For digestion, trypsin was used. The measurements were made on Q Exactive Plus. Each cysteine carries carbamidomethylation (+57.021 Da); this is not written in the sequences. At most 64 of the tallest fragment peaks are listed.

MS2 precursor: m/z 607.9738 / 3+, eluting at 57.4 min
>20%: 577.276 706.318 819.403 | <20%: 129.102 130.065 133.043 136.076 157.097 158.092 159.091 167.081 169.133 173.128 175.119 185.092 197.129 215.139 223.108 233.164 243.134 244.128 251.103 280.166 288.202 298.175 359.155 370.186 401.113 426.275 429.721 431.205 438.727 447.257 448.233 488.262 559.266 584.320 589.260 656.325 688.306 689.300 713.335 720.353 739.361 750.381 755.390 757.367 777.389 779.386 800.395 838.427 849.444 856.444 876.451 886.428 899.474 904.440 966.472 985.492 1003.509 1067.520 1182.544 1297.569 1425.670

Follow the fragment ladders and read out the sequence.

The precursor at m/z 607.9738 with charge 3+ has a neutral mass of 1820.900 Da.

Take water plus a proton (19.018) as the start and read the y series from the C-terminus:
y1 175.119: +156.101 = R
y2 288.202: +113.083 = L/I
y3 448.233: +160.031 = C(+57.02)
y4 577.276: +129.043 = E
y5 706.318: +129.042 = E
y6 819.403: +113.085 = L/I
y7 966.472: +147.069 = F
y8 1067.520: +101.048 = T
y9 1182.544: +115.024 = D
y10 1297.569: +115.025 = D
y11 1425.670: +128.101 = K
From the final y ion to the whole peptide (MH+): 396.24 = a gap, not read here

b series, reading in from the N-terminus, initial value a proton (1.007):
b2 197.129: +196.122 = a mass that would fit P + V
b 755.390: +558.261 = a gap, not read here
b 856.444: +101.054 = T
b 1003.509: +147.065 = F

Across the two ladders, b 197.129 to the complement of y 1425.670: 200.12 = a mass that would fit L/I + S, or T + V

Together the steps give <196.122><200.12>KDDTFLEECLR, with each open stretch written as its mass. Read L as L or I.

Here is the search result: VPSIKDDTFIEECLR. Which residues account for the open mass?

VP accounts for the 196.122 gap (calc. 196.121).
SI accounts for the 200.12 gap (calc. 200.116).
Its calculated mass is 1820.898 Da, and the precursor gives 1820.900.

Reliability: very strong, 99%
Peak assignments: Imm-C(cam) at 133.043 | int PS-CO at 157.097 | y(1)-NH3+ at 158.092 | int PS-H2O at 167.081 | a(2)+ at 169.133 | y(1)+ at 175.119 | int PS at 185.092 | b(2)+ at 197.129 | int IE-CO at 215.139 | int IE at 243.134 | int KD at 244.128 | int PSI-H2O at 280.166 | y(2)+ at 288.202 | int PSI at 298.175 | int KDD at 359.155 | y(3)-NH3+ at 431.205 | y(3)+ at 448.233 | y(4)-H2O+ at 559.266 | y(4)+ at 577.276 | int PSIKDD at 656.325 | y(5)-H2O+ at 688.306 | y(5)+ at 706.318 | y(11)++ at 713.335 | b(7)+ at 755.390 | y(6)+ at 819.403 | b(8)-H2O+ at 838.427 | b(8)+ at 856.444 | y(7)+ at 966.472 | b(9)-H2O+ at 985.492 | b(9)+ at 1003.509 | y(8)+ at 1067.520 | y(9)+ at 1182.544 | y(10)+ at 1297.569 | y(11)+ at 1425.670